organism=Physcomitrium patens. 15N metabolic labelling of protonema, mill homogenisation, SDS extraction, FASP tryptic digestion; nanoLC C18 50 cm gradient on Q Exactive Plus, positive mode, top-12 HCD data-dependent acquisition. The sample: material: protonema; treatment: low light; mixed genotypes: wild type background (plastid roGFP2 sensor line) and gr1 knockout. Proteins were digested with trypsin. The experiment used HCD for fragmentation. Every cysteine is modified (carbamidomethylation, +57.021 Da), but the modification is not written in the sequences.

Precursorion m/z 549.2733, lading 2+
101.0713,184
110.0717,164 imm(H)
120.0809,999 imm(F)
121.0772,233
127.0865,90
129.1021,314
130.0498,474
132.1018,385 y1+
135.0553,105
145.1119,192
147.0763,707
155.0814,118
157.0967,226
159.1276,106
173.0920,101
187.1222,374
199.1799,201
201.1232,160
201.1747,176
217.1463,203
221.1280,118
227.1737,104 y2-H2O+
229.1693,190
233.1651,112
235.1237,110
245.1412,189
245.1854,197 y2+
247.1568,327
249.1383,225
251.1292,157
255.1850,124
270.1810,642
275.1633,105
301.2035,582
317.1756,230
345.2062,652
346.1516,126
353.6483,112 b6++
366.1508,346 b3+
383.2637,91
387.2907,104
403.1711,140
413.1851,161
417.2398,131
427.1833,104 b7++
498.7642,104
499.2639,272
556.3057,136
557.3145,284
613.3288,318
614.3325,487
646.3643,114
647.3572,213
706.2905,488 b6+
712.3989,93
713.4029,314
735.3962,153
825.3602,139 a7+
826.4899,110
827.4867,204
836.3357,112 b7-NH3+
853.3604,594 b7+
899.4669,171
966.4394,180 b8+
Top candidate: NNHPNEFLL
Match probability: 0.95
Not ruled out: nothing close
Modifications: none | Elemental formula: C49H72N14O15 | Theoretical neutral mass: 1096.5302 Da | Precursor error: +1.7 ppm | Explained intensity: 26% | Order not fixed by the main ion series: N1-H3, P4-E6